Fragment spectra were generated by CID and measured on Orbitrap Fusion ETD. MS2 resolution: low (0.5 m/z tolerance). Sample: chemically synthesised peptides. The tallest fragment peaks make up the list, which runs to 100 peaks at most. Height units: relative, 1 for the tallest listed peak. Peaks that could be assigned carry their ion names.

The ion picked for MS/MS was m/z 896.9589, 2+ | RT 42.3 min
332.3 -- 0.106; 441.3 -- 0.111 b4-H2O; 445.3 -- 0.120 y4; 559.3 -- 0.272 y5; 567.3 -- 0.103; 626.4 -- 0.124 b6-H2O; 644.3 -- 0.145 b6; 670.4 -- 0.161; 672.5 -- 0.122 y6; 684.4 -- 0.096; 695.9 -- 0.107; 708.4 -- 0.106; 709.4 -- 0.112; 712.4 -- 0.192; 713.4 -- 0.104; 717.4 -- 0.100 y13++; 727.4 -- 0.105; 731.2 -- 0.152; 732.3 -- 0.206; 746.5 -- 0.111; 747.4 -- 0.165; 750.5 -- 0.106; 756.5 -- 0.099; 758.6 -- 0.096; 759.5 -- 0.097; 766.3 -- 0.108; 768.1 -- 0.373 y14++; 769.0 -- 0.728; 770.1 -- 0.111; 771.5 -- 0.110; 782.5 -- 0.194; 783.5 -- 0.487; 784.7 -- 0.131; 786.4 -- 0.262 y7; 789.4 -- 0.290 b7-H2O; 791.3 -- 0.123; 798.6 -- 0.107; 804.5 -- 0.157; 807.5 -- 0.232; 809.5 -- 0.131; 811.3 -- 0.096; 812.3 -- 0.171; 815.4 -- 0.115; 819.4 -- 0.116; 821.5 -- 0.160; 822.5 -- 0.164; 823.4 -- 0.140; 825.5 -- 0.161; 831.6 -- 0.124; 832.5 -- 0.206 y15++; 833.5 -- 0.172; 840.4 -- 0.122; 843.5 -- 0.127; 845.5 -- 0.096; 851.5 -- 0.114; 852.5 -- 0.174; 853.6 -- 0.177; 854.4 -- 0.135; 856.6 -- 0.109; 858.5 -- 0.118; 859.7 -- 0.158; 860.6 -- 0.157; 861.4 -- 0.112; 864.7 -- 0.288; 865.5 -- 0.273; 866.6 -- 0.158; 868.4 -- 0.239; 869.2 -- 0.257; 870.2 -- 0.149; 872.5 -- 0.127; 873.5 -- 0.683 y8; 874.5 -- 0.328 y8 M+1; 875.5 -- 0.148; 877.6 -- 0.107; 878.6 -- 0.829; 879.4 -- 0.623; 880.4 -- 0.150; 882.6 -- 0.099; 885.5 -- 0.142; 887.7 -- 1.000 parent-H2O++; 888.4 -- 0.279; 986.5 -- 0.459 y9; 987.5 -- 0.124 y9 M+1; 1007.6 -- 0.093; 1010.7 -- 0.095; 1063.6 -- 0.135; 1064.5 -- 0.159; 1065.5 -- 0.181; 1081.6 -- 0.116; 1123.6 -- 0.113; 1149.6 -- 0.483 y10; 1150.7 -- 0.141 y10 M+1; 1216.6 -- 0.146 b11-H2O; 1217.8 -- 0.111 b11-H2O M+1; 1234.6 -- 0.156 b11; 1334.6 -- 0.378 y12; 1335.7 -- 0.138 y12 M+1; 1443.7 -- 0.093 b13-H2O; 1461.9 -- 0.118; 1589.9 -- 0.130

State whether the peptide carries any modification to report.
No reportable modification.

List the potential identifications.
EETVGQYLSNINLQGK - 0.99

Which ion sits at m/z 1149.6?
For m/z 1149.6, the assignment is y10: the last 10 residues (YLSNINLQGK), charge 1+.

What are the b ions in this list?
b6 and b11.

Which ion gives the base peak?
The signal at m/z 887.7 is annotated parent-H2O++: the whole peptide after loss of water.